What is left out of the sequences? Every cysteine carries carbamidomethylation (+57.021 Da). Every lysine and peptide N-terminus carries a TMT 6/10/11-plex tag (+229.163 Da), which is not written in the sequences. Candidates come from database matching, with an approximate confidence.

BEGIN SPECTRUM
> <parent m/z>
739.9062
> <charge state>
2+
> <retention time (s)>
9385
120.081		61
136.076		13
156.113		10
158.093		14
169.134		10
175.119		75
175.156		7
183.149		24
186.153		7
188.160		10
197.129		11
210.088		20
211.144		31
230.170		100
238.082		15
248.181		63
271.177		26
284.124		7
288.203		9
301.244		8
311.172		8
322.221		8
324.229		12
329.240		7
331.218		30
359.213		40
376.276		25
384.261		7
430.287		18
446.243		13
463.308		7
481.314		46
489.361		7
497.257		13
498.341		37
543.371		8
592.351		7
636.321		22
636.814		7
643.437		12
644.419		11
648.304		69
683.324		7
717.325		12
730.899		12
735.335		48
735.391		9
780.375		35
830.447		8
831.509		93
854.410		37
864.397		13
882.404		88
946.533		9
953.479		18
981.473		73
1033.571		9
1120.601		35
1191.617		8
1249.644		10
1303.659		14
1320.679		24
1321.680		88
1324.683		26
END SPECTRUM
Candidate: ESSDSFVPLLR (prob. 99%)
PTMs: only the fixed ones
Molecular formula: C63[13C]4H108N15[15N]O21
Precursor mass error: -0.1 ppm
Cleavages seen: 9 of 10
Protein: Polypeptide N-acetylgalactosaminyltransferase 12 (GALNT12, Q8IXK2)
Order not fixed by the main ion series: P8-L9
Ions assigned: imm. F = 120.08, y1-NH3+ = 158.09, int(VP-CO) = 169.13, y1+ = 175.12, int(PL-CO) = 183.15, int(VP) = 197.13, int(PL) = 211.14, whole tag = 230.17, y2-NH3+ = 271.18, y2+ = 288.20, int(PLL) = 324.23, a1+ = 331.22, b1+ = 359.21, y3-NH3+ = 384.26, b2+ = 446.24, y4-NH3+ = 481.31, y4+ = 498.34, b4+ = 648.30, b5-H2O+ = 717.33, prec-H2O++ = 730.90, b5+ = 735.34, y7+ = 831.51, a6+ = 854.41, b6-H2O+ = 864.40, b6+ = 882.40, y8+ = 946.53, a7+ = 953.48, b7+ = 981.47, y9+ = 1033.57, y10+ = 1120.60, b9+ = 1191.62

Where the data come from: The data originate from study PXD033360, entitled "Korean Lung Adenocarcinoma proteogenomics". organism=Homo sapiens. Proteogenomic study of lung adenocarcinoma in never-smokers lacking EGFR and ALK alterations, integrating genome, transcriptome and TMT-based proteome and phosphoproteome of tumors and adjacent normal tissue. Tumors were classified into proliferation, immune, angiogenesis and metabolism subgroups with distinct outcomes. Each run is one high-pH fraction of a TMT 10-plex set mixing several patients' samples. Sample conditions: material: lung tissue; clinical group: never-smoker lung adenocarcinoma without EGFR or ALK alteration; extract: tryptic peptides, high-pH reversed-phase fraction, global proteome; fraction: 13. Digestion: trypsin. For these measurements the instrument was Q Exactive and fragmentation was done by HCD.